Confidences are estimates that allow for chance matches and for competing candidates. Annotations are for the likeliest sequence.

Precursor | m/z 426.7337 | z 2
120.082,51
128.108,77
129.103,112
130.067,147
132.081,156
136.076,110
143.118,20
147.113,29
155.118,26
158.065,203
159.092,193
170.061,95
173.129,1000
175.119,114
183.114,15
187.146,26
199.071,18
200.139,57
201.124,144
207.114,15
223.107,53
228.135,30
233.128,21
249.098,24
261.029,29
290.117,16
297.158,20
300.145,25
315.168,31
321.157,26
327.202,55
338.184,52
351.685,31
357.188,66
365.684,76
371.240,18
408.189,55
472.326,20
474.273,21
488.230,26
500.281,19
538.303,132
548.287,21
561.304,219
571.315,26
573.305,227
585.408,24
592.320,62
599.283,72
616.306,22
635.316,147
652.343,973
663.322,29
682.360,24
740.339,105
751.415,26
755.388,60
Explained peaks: Imm-Y (136.076), a2 (173.129), y1 (175.119), b2-H2O (183.114), int NL-CO (200.139), b2 (201.124), int NL (228.135), b3-H2O (297.158), b3 (315.168), y2-NH3 (321.157), int VNL (327.202), y2 (338.184), y3-NH3 (408.189), y4 (538.303), y5-NH3 (635.316), y5 (652.343), y6 (751.415)
Candidates, best first:
  TVNLSYR, 99%
PTMs: none
Calculated mass: 851.4501 Da
Precursor mass error: +3.2 ppm
Intensity explained: 54%
Bonds covered: 5 of 6
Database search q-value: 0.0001
Protein: Aminomethyltransferase, hypothetical (BruAb1_0684, Q57E75)
Taxon: Brucella abortus

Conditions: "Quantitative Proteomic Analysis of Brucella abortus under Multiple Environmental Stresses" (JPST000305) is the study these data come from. The sample was taken from Brucella abortus. Sample conditions: strain: 104-M; material: cells. Cleavage enzyme: trypsin. MS used: Q Exactive.